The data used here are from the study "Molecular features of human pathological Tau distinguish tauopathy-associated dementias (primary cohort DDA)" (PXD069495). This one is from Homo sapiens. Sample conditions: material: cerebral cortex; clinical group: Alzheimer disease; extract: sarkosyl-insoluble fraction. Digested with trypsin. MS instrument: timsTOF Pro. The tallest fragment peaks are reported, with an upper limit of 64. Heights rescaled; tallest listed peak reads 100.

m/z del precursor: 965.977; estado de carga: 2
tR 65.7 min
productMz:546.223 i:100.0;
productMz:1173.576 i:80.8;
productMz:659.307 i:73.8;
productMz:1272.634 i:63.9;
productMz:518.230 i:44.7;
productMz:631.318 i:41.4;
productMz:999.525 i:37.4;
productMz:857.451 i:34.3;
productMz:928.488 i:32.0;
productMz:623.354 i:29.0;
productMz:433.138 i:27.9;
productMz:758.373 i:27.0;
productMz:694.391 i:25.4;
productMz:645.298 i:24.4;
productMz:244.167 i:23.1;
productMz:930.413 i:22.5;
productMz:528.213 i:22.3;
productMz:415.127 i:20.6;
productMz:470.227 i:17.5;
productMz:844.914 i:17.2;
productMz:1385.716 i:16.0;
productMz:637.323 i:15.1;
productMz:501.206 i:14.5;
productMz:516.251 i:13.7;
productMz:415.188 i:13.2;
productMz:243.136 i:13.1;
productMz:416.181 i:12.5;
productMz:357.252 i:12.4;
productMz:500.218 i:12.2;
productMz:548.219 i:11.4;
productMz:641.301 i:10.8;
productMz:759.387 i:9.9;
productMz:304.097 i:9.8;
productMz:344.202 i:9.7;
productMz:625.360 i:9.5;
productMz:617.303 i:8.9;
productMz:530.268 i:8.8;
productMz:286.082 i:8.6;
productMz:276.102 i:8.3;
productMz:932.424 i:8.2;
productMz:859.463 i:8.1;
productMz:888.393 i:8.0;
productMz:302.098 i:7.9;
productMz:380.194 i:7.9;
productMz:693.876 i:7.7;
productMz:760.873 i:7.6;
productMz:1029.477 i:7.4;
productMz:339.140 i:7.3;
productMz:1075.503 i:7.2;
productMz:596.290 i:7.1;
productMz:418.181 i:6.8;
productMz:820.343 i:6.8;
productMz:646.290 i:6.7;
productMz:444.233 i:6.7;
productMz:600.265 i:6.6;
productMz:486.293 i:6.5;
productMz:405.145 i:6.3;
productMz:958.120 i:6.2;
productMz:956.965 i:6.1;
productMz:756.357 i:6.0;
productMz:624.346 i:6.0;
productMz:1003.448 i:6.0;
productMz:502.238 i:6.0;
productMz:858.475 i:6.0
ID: IEGDMIVC[Propionamide]AAYAHELPK [very high]
Share of listed intensity explained: 66%; Bonds covered: 13 of 16; Precursor neutral mass: 1929.939 Da
Identified fragments: 243.136 -> b2; 244.167 -> y2; 302.098 -> internal EGD; 304.097 -> internal GDM; 344.202 -> internal MIV; 357.252 -> y3; 380.194 -> internal HEL; 415.188 -> b4; 433.138 -> internal EGDM; 486.293 -> y4; 518.230 -> a5; 528.213 -> b5-H2O; 546.223 -> b5; 623.354 -> y5; 641.301 -> b6-H2O; 659.307 -> b6; 694.391 -> y6; 758.373 -> b7; 844.914 -> y15++; 857.451 -> y7; 928.488 -> y8; 932.424 -> b8; 956.965 -> parent-H2O++; 999.525 -> y9; 1003.448 -> b9; 1173.576 -> y10; 1272.634 -> y11; 1385.716 -> y12